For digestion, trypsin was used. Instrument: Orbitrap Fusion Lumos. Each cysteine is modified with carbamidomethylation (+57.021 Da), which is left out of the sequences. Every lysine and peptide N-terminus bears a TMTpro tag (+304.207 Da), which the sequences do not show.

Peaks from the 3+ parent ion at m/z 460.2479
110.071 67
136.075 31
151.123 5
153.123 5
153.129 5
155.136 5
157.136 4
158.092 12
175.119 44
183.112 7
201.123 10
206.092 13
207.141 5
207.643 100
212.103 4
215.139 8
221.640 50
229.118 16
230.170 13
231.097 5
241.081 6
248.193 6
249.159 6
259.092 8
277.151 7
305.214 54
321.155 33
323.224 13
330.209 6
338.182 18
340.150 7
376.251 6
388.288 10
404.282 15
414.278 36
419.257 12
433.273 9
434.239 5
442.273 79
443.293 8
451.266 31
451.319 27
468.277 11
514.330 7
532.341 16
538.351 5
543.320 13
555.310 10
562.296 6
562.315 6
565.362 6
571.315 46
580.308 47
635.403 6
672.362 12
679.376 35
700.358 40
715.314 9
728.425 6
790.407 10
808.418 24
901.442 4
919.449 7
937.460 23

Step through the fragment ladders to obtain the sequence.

Precursor at m/z 460.2479 and 3+, hence neutral mass 1377.722 Da.

y ions read from the C-terminal end; the starting point is water plus a proton (19.018):
y1 175.119: +156.101 = R
y2 338.182: +163.063 = Y
y3 451.266: +113.084 = L/I
y4 580.308: +129.042 = E
y5 679.376: +99.068 = V
y6 808.418: +129.042 = E
y7 937.460: +129.042 = E
From the last y ion up to MH+: 441.27 = H with the terminal +304.21

The b series is read from the N-terminus and starts from a proton (1.007):
b1 442.273: +441.266 = H with the terminal +304.21
b2 571.315: +129.042 = E
b3 700.358: +129.043 = E

With a calculated mass of 1377.721 Da, HEEVEIYR is the matched peptide. The masses do not tell L from I, so that choice is not read from the ladders.

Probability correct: 0.99
Peaks accounted for:
175.119: y1
338.182: y2
451.266: y3
580.308: y4
679.376: y5
808.418: y6
937.460: y7
442.273: b1
221.640: b1^2+
571.315: b2
700.358: b3
158.092: y1-NH3
321.155: y2-NH3
434.239: y3-NH3
562.296: y4-H2O
790.407: y6-H2O
919.449: y7-H2O
414.278: a1
543.320: a2
672.362: a3
201.123: EV-CO internal
229.118: EV internal
231.097: EE-CO internal
241.081: EE-H2O internal
259.092: EE internal
110.071: Imm-H
136.075: Imm-Y
305.214: tag ion